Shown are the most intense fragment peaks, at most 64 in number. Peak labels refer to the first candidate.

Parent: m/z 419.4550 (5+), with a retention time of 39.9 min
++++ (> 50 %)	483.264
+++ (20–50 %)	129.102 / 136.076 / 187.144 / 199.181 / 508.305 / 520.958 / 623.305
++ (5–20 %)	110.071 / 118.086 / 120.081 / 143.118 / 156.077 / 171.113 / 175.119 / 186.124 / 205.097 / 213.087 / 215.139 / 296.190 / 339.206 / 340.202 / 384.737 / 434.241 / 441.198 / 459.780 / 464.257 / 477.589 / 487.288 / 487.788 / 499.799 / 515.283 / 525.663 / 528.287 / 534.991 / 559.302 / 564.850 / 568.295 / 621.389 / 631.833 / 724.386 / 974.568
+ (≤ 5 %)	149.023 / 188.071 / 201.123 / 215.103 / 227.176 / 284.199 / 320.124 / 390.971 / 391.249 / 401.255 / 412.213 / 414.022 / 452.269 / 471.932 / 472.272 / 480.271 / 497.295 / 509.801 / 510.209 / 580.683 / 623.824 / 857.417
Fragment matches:
ion	m/z
y1	175.12
y6²⁺	391.25
y7²⁺	459.78
y8²⁺	508.31
y8³⁺	339.21
y9²⁺	564.85
y10²⁺	621.39
b2	213.09
b4	441.20
immonium H	110.07
Candidate: PDLDLKAVLIPHHKGRKR
ID confidence: 0.90
Monoisotopic mass: 2092.2382 Da
Cleavages seen: 8 of 17
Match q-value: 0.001
Source protein: SEC23-interacting protein (SEC23IP, Q9Y6Y8)
Position in protein: 837-854
Neutral mass: 2092.239 Da

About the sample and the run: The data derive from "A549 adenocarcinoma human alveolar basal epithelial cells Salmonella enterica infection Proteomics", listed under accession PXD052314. The study covers Escherichia coli and Homo sapiens. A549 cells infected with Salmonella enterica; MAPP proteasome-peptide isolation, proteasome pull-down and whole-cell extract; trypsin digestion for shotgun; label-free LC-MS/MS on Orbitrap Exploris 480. Conditions of this sample: strain: A549; material: cells. Data were acquired on peptides that had not been treated with a protease. Peptides were fragmented with HCD and the spectra were recorded on Orbitrap Exploris 480.